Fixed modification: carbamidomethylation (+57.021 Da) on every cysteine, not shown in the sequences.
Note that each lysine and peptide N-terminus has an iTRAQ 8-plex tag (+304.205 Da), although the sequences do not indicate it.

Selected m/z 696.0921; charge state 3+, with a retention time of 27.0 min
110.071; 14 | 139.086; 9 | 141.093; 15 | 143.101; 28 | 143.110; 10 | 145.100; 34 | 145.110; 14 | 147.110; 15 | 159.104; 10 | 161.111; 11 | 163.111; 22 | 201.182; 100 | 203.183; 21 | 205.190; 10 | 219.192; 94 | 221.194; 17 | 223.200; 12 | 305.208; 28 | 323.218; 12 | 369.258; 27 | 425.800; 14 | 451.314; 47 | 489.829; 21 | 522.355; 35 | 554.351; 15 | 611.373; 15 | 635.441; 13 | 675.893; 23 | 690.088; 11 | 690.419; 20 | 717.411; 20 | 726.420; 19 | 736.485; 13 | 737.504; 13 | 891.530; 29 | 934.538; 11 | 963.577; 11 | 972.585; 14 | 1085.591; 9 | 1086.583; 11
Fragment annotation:
451.314	y1
522.355	y2
635.441	y3
736.485	y4
737.504	b1
369.258	b1^2
425.800	b2^2
489.829	b3^2
554.351	b4^2
611.373	b5^2
675.893	b6^2
726.420	b7^2
717.411	b7-H2O^2
690.088	prec-H2O^3
690.419	prec-NH3^3
ID: KLQENETIAK
Match confidence: confident
Chemical formula: C71[13C]21H160N23[15N]3O27 | Monoisotopic mass: 2085.2562 Da | Explained intensity: 35% | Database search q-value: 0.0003 | Protein: Daxx (A0A0A7P0I0) | Measured neutral mass: 2085.254 Da

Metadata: Sampled organism(s): Penaeus vannamei. Conditions of this sample: material: hepatopancreas; treatment: white spot syndrome virus infection; time: 12 h post infection. Protein cleavage by trypsin. The measurements were made on Q Exactive HF.